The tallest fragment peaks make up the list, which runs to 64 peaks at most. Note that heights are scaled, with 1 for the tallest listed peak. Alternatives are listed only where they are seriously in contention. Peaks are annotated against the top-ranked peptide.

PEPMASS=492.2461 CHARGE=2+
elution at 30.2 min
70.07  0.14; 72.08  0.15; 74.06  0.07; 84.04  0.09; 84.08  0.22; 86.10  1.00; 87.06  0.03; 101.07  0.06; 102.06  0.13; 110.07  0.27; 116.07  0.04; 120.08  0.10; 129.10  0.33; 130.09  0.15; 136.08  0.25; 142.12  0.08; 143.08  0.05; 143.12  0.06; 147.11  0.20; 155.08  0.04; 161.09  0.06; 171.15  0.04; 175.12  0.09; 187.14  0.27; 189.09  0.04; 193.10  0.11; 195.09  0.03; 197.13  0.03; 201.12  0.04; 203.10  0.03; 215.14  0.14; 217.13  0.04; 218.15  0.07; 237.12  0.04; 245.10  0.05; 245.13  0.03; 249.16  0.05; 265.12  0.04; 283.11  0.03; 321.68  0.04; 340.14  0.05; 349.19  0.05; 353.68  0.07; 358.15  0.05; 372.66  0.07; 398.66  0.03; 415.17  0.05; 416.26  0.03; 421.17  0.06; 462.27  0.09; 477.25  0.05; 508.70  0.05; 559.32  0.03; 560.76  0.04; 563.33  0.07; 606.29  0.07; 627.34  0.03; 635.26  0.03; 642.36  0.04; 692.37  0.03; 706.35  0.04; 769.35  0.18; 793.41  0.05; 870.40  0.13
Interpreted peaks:
* 147.11 = y(1) +K
* 218.15 = y(2) +A
* 349.19 = y(3) +M
* 477.25 = y(4) +Q
* 606.29 = y(5) +E
* 769.35 = y(6) +Y
* 870.40 = y(7) +T
* 215.14 = b(2) +IT
* 129.10 = y(1)-H2O
* 130.09 = y(1)-NH3
* 201.12 = y(2)-NH3
* 197.13 = b(2)-H2O
* 187.14 = a(2)
* 237.12 = internal TY-CO
* 265.12 = internal TY
* 421.17 = internal YEQ
* 74.06 = imm T
* 84.04 = imm E-H2O
* 84.08 = imm K-NH3
* 86.10 = imm L/I
* 101.07 = imm Q
* 102.06 = imm E
* 136.08 = imm Y
Peptide: ITYEQMAK (0.99)
Modifications: none
Molecular formula: C43H70N10O14S
Error: -1.7 ppm
Bond coverage: 7 of 7
Neutral mass: 982.478 Da
Residues whose order the peaks leave open: none

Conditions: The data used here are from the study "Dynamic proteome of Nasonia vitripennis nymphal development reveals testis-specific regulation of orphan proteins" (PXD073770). This one is from Nasonia vitripennis. Proteolytic enzyme: trypsin. MS/MS acquired on Q Exactive HF.